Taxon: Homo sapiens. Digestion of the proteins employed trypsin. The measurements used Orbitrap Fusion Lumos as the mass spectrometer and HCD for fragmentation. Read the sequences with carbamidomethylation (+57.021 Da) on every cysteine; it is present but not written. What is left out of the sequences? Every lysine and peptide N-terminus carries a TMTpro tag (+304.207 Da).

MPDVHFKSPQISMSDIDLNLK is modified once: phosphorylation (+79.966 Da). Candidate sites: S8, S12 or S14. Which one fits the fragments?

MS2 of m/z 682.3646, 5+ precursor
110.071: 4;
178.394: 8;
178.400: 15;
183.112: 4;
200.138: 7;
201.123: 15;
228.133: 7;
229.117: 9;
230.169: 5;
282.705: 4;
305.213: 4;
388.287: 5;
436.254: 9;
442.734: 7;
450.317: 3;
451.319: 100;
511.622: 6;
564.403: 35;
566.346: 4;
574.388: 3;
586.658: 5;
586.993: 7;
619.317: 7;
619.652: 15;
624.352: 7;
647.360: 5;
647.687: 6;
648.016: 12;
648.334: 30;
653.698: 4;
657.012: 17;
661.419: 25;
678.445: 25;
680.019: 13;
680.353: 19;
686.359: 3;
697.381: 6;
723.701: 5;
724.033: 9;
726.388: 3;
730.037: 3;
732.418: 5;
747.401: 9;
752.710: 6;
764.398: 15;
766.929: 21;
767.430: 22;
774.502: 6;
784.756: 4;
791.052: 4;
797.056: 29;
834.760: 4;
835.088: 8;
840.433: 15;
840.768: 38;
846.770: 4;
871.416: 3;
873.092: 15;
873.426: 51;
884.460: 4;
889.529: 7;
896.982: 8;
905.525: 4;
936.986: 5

The modification is on S8: MPDVHFKS(+79.97)PQISMSDIDLNLK. When tested against b10^3+ at 619.317 and b11^3+ at 657.012, the placement at S8 holds and the placement at S12 does not. Localization to S8 is in line with b10^3+ at 619.317 and b11^3+ at 657.012; localization to S14 is not.

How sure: fairly confident, 90%
Peaks accounted for: 110.07: immonium H; 183.11: int IS-H2O; 200.14: int LN-CO; 201.12: int IS; 228.13: int LN; 229.12: int DI; 282.71: y2^2+; 305.21: whole tag; 436.25: b1; 442.73: b5^2+; 451.32: y1; 564.40: y2; 619.32: b10^3+; 619.65: b10^3+ isotope; 648.33: b3; 657.01: b11^3+; 661.42: y3-NH3; 678.45: y3; 732.42: b7^2+; 747.40: b4; 766.93: b8-H3PO4^2+; 767.43: b8-H3PO4^2+ isotope; 774.50: y4-NH3; 797.06: b15^3+; 873.09: b17^3+; 884.46: b5; 889.53: y5-NH3